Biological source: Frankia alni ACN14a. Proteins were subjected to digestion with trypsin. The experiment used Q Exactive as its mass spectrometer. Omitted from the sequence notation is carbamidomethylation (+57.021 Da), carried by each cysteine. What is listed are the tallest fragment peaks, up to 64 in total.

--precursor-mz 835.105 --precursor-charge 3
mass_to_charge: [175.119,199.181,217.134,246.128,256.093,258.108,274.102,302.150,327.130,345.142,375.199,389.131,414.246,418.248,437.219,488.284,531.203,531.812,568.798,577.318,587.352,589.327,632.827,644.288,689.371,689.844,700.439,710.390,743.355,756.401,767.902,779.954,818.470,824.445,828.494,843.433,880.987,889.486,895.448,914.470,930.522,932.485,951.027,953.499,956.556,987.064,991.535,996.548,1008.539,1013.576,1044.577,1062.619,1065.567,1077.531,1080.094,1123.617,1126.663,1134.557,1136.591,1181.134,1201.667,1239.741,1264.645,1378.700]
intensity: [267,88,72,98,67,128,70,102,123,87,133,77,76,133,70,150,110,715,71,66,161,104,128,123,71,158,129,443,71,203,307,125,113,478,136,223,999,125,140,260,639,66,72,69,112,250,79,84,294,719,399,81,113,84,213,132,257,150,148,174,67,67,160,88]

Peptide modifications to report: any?
No, none.

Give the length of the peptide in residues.
It has 25 residues.

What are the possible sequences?
* AADSADLVILDLEDGVAPPARPAAR	strong

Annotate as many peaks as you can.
[(175.119, "y1"), (256.093, "internal ADS-H2O"), (258.108, "b3"), (274.102, "internal ADS"), (327.130, "b4-H2O"), (345.142, "b4"), (389.131, "internal DSAD"), (414.246, "y4"), (418.248, "y8(2+)"), (531.203, "b6"), (531.812, "y11(2+)"), (589.327, "y12(2+)"), (644.288, "b7"), (710.390, "y14(2+)"), (743.355, "b8"), (767.902, "y15(2+)"), (818.470, "y8-NH3"), (824.445, "y16(2+)"), (880.987, "y17(2+)"), (930.522, "y18(2+)"), (987.064, "y19(2+)"), (1044.577, "y20(2+)"), (1062.619, "y11"), (1080.094, "y21(2+)"), (1123.617, "y22(2+)"), (1181.134, "y23(2+)")]

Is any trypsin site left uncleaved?
No missed cleavages.